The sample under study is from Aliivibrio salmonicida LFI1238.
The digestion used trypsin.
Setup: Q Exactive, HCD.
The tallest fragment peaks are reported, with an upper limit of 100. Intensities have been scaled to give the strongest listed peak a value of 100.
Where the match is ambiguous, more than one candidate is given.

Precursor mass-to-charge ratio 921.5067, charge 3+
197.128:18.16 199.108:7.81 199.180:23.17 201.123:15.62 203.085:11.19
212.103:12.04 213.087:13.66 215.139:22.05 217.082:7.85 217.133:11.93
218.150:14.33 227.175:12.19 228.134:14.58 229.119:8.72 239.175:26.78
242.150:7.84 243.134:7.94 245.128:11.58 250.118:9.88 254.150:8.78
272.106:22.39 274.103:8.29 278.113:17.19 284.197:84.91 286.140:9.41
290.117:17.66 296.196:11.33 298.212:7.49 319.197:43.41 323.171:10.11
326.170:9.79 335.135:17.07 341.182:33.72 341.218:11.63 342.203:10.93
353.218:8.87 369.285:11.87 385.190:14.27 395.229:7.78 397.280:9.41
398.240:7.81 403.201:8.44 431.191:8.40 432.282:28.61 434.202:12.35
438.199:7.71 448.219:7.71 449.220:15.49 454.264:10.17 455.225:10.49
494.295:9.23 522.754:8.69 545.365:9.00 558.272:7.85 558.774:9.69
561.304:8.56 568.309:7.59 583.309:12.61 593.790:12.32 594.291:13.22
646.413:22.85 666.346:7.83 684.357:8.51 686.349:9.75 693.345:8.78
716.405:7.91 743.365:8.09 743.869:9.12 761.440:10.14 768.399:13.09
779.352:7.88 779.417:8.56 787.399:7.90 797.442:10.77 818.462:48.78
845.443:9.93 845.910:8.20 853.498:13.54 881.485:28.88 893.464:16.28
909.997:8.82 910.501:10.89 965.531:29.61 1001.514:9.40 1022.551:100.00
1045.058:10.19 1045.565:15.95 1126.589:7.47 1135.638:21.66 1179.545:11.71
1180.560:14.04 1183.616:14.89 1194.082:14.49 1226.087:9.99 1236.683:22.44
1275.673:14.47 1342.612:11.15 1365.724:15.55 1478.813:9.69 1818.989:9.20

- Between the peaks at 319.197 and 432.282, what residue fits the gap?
  The residue mass of leucine or isoleucine (L/I) is 113.084, which matches the gap of 113.085.

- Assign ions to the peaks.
  y10 1022.551, b3 284.197, y8 818.462, y3 319.197, int PDK 341.182, y9 965.531, y4 432.282, y6 646.413, y12 1236.683, y11 1135.638, int NYG 335.135, y20^2 isotope 1045.565, y2-17 201.123, y13 1365.724, y22^2 1183.616, y2 218.150, int PDKIE 583.309, int NYGV 434.202, a4 369.285, int LIN 341.218, y17^2 isotope 910.501, int NPDK 455.225, y20^2 1045.058, int PDKI 454.264, y7 761.440, y14 1478.813, b4 397.280, b5-17 494.295, y17 1818.989, y5 545.365, y17^2 909.997, int PDKIET 684.357, int GDT 274.103, int INYG 448.219, int ALI 298.212, y21^2 1126.589

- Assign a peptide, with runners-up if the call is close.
  VALINYGVNPDKIETIGFGDTLLTAK, 99%

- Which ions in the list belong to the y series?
  y2, y3, y4, y5, y6, y7, y8, y9, y10, y11, y12, y13, y14, y17, y20, y21 and y22.

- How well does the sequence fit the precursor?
  With a calculated m/z of 921.5040, the error comes to +2.9 ppm.